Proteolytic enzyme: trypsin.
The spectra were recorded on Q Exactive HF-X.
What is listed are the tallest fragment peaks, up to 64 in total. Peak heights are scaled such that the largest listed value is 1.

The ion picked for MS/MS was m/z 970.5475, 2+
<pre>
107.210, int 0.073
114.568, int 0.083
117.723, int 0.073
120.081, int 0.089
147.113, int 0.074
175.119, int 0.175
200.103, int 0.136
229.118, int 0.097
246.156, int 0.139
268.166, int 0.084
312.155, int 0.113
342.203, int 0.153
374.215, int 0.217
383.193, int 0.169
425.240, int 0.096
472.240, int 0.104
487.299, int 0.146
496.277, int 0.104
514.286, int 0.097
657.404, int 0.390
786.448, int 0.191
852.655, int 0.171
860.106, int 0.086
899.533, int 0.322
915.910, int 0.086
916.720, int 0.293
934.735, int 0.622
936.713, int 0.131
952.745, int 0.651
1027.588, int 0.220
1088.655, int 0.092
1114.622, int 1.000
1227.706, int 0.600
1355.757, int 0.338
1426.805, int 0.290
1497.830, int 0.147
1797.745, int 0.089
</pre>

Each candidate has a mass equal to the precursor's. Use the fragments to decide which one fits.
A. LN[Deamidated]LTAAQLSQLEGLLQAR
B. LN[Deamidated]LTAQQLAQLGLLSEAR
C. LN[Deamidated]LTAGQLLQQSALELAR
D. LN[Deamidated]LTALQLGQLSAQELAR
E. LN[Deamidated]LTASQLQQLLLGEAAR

A, peptide LN[Deamidated]LTAAQLSQLEGLLQAR. b and y ions that find a matching peak: 16 for A, 7 for B, 7 for C, 7 for D and 7 for E.

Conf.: almost certain, 98%
What each peak is: 175.119 = y1 | 246.156 = y2 | 374.215 = y3 | 487.299 = y4 | 657.404 = y6 | 786.448 = y7 | 899.533 = y8 | 1027.588 = y9 | 1114.622 = y10 | 1227.706 = y11 | 1355.757 = y12 | 1426.805 = y13 | 1497.830 = y14 | 229.118 = b2 | 342.203 = b3 | 514.286 = b5 | 425.240 = b4-H2O | 496.277 = b5-H2O | 200.103 = int AQ